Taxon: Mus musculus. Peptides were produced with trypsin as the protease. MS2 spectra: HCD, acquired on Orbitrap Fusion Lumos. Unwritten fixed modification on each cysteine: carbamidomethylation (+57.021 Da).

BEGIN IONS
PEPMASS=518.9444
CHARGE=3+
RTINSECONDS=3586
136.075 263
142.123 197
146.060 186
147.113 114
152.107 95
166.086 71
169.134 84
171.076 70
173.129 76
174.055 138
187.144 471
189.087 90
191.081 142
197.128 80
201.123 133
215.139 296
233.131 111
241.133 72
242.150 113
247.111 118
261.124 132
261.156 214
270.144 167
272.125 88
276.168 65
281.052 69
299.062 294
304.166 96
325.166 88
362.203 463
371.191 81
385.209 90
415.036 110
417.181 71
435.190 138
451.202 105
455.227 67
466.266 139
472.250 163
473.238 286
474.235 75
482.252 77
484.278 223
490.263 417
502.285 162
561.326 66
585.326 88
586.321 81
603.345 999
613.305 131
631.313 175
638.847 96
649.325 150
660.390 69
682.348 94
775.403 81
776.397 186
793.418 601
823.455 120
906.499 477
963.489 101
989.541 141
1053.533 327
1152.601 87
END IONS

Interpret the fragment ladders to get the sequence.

The precursor appears at m/z 518.9444 with charge 3+; its neutral mass is 1553.811 Da.

y series, read from the C-terminus, starting from water plus a proton (19.018):
y1 147.113: +128.095 = K
y2 261.156: +114.043 = N
y3 362.203: +101.047 = T
y4 490.263: +128.060 = Q
y5 603.345: +113.082 = L/I
y6 793.418: +190.073 = W(+3.99)
y7 906.499: +113.081 = L/I
y8 1053.533: +147.034 = M(+15.99)
y9 1152.601: +99.068 = V
How far from the last y ion to MH+? 402.22 = a gap, left open

b ions: N-terminus first, starting mass one proton (1.007):
b2 215.139: +214.132 = a gap consistent with L/I + T
b? 502.285: +287.146 = a gap consistent with M + R, or T + W
b? 649.325: +147.040 = M(+15.99)

The complement of y 1152.601 lies 188.09 from b 215.139: a gap consistent with S + T

So far the sequence reads {214.132}{188.09}VM(ox)LW(kyn)LQTNK, with masses in place of the unread parts. Leu and Ile weigh the same, so both are written L.

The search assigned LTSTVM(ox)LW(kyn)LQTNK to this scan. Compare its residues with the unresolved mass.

214.132 = LT (calculated 214.132)
188.09 = ST (calculated 188.080)
Calculated mass 1553.812 Da; observed 1553.811 Da.

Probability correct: 90%
Peak identities: 147.113 = y1 | 171.076 = int(TS-H2O) | 173.129 = int(TV-CO) | 187.144 = a2 | 189.087 = int(TS) | 197.128 = b2-H2O | 201.123 = int(TV) | 215.139 = b2 | 233.131 = int(M(ox)L-CO) | 242.150 = int(LQ) | 247.111 = int(VM(ox)) | 261.124 = int(M(ox)L) | 261.156 = y2 | 276.168 = int(LW(kyn)-CO) | 304.166 = int(LW(kyn)) | 362.203 = y3 | 385.209 = b4-H2O | 435.190 = int(STVM(ox)) | 451.202 = int(M(ox)LW(kyn)) | 472.250 = y4-H2O | 473.238 = y4-NH3 | 484.278 = b5-H2O | 490.263 = y4 | 502.285 = b5 | 585.326 = y5-H2O | 586.321 = y5-NH3 | 603.345 = y5 | 631.313 = b6-H2O | 649.325 = b6 | 775.403 = y6-H2O | 776.397 = y6-NH3 | 793.418 = y6 | 906.499 = y7 | 989.541 = y8-CH4SO | 1053.533 = y8 | 1152.601 = y9